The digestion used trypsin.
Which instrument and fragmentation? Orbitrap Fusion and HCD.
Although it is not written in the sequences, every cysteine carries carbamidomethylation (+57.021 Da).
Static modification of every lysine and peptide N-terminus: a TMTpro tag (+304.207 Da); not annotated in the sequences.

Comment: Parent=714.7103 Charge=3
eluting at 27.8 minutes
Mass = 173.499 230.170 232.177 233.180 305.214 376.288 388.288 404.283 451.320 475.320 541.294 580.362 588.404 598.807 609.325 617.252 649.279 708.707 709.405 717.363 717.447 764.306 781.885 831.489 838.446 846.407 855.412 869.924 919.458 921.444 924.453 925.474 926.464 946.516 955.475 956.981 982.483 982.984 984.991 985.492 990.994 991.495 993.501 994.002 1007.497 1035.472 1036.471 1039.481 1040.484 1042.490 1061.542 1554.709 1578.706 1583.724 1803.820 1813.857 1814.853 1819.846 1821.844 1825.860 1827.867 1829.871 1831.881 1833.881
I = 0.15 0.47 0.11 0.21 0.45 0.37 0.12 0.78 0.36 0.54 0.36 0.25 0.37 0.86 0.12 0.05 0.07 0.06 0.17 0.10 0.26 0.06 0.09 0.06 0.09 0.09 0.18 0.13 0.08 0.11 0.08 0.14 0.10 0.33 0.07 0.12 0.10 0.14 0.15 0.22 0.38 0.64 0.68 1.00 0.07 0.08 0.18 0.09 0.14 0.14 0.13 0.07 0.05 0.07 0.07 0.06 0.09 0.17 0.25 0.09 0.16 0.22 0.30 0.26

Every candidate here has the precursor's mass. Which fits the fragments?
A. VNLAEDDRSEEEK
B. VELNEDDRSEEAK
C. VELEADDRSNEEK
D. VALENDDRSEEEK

D; VALENDDRSEEEK. b and y ions matched in the spectrum: 16 for A, 4 for B, 8 for C and 20 for D.

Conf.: secure, 99%
Peaks accounted for: 598.807 y7^2, 404.283 b1, 475.320 b2, 305.214 tag ion, 376.288 a1, 588.404 b3, 541.294 y6^2, 451.320 y1, 946.516 b6, 717.447 b4, 580.362 y2, 709.405 y3, 925.474 y5, 1061.542 b7, 869.924 y12^2, 609.325 b8^2, 717.363 b10^2, 781.885 b11^2, 846.407 b12^2, 838.446 y4, 1554.709 y10, 831.489 b5, 708.707 p-18^3